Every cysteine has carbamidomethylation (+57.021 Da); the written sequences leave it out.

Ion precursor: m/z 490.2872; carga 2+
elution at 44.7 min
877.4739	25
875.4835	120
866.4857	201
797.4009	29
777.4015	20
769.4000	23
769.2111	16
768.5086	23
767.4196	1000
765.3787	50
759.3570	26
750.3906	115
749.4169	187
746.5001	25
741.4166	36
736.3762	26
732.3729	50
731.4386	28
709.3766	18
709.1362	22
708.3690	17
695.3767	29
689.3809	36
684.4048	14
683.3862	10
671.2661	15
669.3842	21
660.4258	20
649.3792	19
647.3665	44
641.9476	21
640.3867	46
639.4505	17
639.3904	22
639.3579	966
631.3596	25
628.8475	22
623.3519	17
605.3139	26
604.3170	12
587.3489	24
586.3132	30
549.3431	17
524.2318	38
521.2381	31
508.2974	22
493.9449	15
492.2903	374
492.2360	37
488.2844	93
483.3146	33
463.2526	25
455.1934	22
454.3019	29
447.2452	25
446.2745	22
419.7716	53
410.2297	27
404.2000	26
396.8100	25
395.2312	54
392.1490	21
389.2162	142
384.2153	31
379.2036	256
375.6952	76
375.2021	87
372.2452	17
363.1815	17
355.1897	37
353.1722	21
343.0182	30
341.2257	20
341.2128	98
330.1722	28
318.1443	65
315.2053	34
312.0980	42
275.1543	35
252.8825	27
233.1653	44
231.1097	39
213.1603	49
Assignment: LVQFIFGR
Estimated probability: 98%
Lower-ranked matches: none
Modifications: none
Calculated monoisotopic mass: 978.5651 Da
Precursor mass error: -5.3 ppm
Share of listed intensity explained: 61%
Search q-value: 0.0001
Protein: Quinol cytochrome oxidase polypeptide I (qoxB, A0A0H3C8Y3)
Position in protein: 5-12
Neutral mass: 978.560 Da
Peptide ends: one end was not made by the enzyme
Residues the ladder does not order: F6-R8
Marked peaks: b2 = 213.1603, b3 = 341.2128, internal VQF = 375.2021, y6-NH3++ = 375.6952, y3 = 379.2036, y6++ = 384.2153, internal QFI = 389.2162, b4 = 488.2844, y4 = 492.2903, y5 = 639.3579, y6-NH3 = 750.3906, y6 = 767.4196, y7 = 866.4857

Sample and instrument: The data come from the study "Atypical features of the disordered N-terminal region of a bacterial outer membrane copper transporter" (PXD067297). The sample analysed here came from Caulobacter vibrioides NA1000. Sample details: strain: NA1000; medium: PYE. Proteolysis was carried out with trypsin. The instrument in this experiment was timsTOF Pro.